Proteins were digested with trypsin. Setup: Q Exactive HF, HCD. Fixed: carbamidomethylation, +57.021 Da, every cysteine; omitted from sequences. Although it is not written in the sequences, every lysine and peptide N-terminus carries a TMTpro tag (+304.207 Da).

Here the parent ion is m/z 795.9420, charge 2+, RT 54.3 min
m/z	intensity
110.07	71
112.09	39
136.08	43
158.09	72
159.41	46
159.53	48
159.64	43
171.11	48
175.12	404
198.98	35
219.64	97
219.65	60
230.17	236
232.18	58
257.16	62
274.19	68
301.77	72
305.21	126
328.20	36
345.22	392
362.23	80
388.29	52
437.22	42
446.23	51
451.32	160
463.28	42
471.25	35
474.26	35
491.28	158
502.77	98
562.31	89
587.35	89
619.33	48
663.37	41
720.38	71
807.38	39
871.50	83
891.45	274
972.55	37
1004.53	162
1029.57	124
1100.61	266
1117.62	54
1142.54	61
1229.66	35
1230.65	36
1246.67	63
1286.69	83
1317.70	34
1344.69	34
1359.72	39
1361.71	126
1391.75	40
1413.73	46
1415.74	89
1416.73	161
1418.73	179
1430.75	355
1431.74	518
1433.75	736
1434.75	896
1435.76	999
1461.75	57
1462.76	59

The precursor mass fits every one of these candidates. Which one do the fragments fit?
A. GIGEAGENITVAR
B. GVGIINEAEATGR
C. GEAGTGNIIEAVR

Answer: C

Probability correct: 0.99
Interpreted peaks: {"175.12": "y1", "274.19": "y2", "345.22": "y3", "474.26": "y4", "587.35": "y5", "871.50": "y8", "972.55": "y9", "1029.57": "y10", "1100.61": "y11", "1229.66": "y12", "362.23": "b1", "491.28": "b2", "562.31": "b3", "619.33": "b4", "720.38": "b5", "891.45": "b7", "1004.53": "b8", "1117.62": "b9", "1246.67": "b10", "1317.70": "b11", "158.09": "y1-NH3", "257.16": "y2-NH3", "328.20": "y3-NH3", "463.28": "a2", "112.09": "imm R-NH3", "305.21": "whole tag"}